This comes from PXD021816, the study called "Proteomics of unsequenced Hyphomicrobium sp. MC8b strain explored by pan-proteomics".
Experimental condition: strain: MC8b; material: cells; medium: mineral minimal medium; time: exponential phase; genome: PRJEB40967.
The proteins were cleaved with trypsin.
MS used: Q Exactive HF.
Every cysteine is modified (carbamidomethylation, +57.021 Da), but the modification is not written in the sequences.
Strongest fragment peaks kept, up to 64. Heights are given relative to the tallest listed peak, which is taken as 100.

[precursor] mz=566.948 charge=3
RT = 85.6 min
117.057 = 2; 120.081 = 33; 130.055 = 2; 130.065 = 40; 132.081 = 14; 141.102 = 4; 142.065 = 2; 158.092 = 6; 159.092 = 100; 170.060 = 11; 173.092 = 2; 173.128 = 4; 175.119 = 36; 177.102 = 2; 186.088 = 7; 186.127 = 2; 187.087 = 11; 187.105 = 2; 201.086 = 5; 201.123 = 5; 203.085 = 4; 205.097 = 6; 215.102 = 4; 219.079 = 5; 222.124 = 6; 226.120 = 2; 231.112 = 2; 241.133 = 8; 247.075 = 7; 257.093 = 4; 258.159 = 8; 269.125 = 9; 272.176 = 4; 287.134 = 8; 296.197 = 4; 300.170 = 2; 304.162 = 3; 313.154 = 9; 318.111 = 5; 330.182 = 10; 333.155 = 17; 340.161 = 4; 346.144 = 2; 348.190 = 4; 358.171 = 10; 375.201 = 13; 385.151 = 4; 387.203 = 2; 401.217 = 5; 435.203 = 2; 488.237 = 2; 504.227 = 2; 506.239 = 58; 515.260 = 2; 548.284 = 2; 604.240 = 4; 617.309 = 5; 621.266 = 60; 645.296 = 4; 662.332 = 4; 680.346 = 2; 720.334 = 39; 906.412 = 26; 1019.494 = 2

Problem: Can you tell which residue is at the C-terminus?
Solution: R, arginine.

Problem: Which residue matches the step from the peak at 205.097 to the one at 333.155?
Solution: The distance between the peaks is 128.058, which fits the residue mass of glutamine (Q), 128.059.

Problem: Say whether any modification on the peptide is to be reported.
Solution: No, none.

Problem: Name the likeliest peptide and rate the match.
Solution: FGQFSLLWVDMAER [0.99]

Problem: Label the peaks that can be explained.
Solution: 159.092 (immonium W), 621.266 (y_5), 506.239 (y_4), 720.334 (y_6), 175.119 (y_1), 120.081 (immonium F), 906.412 (y_7), 333.155 (b_3), 375.201 (y_3), 187.087 (b_2-18), 330.182 (FSL-18 internal), 358.171 (y_3-17), 287.134 (y_2-17), 186.088 (GQ internal), 247.075 (DM internal), 158.092 (y_1-17), 205.097 (b_2), 219.079 (DM-28 internal), 201.086 (AE internal), 318.111 (DMA internal), 201.123 (SL internal), 348.190 (FSL internal), 215.102 (VD internal), 662.332 (b_6-18), 272.176 (LW-28 internal), 173.128 (SL-28 internal), 604.240 (y_5-17), 203.085 (MA internal), 304.162 (y_2), 300.170 (LW internal), 1019.494 (y_8), 177.102 (a_2), 346.144 (VDM internal), 173.092 (AE-28 internal), 680.346 (b_6)